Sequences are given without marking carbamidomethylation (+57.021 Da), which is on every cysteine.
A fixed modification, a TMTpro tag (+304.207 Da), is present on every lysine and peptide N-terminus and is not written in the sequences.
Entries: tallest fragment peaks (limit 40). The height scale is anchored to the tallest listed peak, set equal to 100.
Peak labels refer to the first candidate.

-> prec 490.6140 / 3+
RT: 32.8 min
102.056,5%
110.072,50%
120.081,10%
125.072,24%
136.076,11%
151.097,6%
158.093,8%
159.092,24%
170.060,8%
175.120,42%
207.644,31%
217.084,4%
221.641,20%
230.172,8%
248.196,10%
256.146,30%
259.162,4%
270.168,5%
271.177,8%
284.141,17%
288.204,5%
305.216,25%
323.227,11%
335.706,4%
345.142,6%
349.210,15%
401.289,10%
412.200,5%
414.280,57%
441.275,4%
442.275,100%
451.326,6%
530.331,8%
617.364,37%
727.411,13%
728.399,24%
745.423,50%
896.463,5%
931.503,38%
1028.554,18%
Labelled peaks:
175.12	y1
288.20	y2
401.29	y3
530.33	y4
617.36	y5
745.42	y6
931.50	y7
1028.55	y8
442.28	b1
221.64	b1²⁺
270.17	b2²⁺
158.09	y1-NH3
271.18	y2-NH3
727.41	y6-H2O
728.40	y6-NH3
414.28	a1
217.08	internal-SE
256.15	internal-PW-CO
284.14	internal-PW
345.14	internal-QSE
412.20	internal-PWQ
102.06	imm. E
110.07	imm. H
159.09	imm. W
305.22	intact tag
Candidate: HPWQSELLR
Certainty: 99%
Not ruled out: none close
Modifications: only the fixed ones; Error: +6.1 ppm; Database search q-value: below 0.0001; Taxon: Mus musculus; Neutral mass: 1468.820 Da

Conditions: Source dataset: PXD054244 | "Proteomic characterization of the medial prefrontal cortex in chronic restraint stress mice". Sample source (organism): Mus musculus. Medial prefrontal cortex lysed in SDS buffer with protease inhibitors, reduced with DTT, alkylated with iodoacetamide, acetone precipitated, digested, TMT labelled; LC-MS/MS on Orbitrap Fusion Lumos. Recorded for this sample: material: medial prefrontal cortex. Protein cleavage by trypsin. Instrument | Orbitrap Fusion Lumos.